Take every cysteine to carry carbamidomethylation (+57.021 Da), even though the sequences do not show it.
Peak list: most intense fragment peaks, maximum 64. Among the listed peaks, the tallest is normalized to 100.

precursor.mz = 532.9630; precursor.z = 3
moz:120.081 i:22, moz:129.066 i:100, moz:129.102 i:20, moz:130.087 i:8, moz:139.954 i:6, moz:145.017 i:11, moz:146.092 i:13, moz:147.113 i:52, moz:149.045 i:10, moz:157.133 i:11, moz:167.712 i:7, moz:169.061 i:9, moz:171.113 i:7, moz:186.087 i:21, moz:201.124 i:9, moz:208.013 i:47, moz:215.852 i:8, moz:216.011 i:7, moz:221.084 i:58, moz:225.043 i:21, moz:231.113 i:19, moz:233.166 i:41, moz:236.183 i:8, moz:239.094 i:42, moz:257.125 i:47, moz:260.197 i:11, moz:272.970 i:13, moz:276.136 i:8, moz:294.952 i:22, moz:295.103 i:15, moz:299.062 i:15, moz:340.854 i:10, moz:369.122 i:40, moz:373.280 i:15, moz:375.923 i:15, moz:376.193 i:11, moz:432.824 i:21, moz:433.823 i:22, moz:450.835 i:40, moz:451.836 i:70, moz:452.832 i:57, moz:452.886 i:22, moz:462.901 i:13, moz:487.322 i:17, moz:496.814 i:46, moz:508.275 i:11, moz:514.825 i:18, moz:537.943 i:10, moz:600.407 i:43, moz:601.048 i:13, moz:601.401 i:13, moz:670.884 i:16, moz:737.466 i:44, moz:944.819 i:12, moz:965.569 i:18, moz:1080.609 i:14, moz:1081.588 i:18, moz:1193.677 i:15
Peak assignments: [(147.113, "y(1)"), (260.197, "y(2)"), (373.280, "y(3)"), (487.322, "y(4)"), (600.407, "y(5)"), (737.466, "y(6)"), (965.569, "y(8)"), (1080.609, "y(9)"), (1193.677, "y(10)"), (670.884, "y(11)^2"), (129.066, "b(2)"), (257.125, "b(3)"), (129.102, "y(1)-H2O"), (130.087, "y(1)-NH3"), (120.081, "immonium F")]
Ranking:
- AGQFLDN[+0.9840]LHINLLK | 99%
Calculated monoisotopic mass: 1595.8671 Da
Matched intensity: 33%
Source protein: UDP-glucose:glycoprotein glucosyltransferase 2 (UGGT2, Q9NYU1)
Residues: 94-107
Measured neutral mass: 1595.867 Da
Order taken from the database: A1-G2, N7-L8

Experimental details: The sample is from Homo sapiens. Protease used: trypsin. Fragmented using HCD.